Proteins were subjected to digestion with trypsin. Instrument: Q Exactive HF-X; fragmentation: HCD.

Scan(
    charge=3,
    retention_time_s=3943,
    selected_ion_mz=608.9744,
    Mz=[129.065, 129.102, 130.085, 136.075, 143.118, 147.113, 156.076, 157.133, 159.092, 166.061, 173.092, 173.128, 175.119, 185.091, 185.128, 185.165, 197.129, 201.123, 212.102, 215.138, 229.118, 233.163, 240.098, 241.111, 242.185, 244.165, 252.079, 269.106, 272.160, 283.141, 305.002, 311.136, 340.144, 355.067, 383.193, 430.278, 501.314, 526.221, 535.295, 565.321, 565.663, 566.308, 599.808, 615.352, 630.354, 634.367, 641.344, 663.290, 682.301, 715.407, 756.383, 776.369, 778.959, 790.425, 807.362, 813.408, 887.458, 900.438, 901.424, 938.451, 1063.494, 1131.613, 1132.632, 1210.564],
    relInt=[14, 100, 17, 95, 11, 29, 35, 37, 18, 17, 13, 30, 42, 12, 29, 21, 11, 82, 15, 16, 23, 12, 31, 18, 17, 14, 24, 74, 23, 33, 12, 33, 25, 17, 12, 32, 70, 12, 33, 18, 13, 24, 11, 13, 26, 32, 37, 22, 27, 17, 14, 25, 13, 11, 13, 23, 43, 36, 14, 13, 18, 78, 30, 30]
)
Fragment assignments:
- 175.119: y1
- 430.278: y4
- 501.314: y5
- 715.407: y7
- 887.458: y9
- 129.065: b2
- 938.451: b10
- 813.408: y8-NH3
- 212.102: b3-H2O
- 807.362: b9-H2O
Call: GATPQDPASLGDDVAAIAR
Confidence in the match: 90%
Alternatives: none close
Share of listed intensity explained: 16%; Precursor neutral mass: 1823.901 Da